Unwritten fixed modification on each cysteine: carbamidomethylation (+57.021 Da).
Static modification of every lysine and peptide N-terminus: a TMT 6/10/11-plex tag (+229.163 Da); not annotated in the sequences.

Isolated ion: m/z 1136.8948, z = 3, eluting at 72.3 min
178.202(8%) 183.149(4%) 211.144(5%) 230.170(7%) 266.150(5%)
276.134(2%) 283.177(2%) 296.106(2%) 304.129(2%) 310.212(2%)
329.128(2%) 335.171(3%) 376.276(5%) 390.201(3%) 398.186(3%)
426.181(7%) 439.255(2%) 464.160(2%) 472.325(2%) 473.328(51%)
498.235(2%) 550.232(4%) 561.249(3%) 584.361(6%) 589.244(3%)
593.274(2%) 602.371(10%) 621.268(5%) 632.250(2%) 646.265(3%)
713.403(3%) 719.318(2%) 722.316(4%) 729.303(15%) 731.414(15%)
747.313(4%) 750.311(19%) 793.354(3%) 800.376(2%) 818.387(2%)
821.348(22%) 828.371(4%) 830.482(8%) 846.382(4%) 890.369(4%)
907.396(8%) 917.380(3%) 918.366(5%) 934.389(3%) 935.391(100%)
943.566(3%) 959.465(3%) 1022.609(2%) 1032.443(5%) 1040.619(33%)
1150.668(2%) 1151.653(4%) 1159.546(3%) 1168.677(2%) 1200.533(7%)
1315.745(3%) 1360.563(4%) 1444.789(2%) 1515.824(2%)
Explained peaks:
y1 376.276
y2 473.328
y3 602.371
y4 731.414
y5 830.482
y6 943.566
y7 1040.619
y8 1168.677
y9 1315.745
y10 1444.789
y11 1515.824
b1 390.201
b2 550.232
b3 621.268
b4 750.311
b5 821.348
b6 935.391
b7 1032.443
b9 1200.533
b10 1360.563
y3-H2O 584.361
y4-H2O 713.403
y7-H2O 1022.609
y8-H2O 1150.668
y8-NH3 1151.653
b6-H2O 917.380
b6-NH3 918.366
a3 593.274
a4 722.316
a5 793.354
a6 907.396
int(PL-CO) 183.149
int(PL) 211.144
int(PPA) 266.150
int(FQ) 276.134
int(PLV) 310.212
int(PAC) 329.128
int(PPAC) 426.181
int(PLVE) 439.255
int(PPACY) 589.244
int(PPACYG) 646.265
tag ion 230.170
Top candidate: CCAEANPPACYGTVLAEFQPLVEEPK
Match probability: 0.99
PTMs: only the fixed ones
Chemical formula: C144[13C]8H236N34[15N]2O46S3
Theoretical neutral mass: 3407.6606 Da
Explained intensity: 83%
Cleavages seen: 20 of 25
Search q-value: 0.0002
Source protein: Albumin (Alb, P07724)
Protein positions: 384-409
Order not shown by the fragments: P8-A9, Y11-L15

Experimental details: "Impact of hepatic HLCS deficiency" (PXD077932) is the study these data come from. Organism(s): Mus musculus. Sample details: run type: fraction series; material: liver; genotype: Hlcs floxed; time: 24 h fasted; tmt mix: eGFP-injected control and iCre-injected Hlcs liver knockout; fraction: 13. Peptides were generated by digestion with trypsin. Acquired on Orbitrap Fusion Lumos with HCD.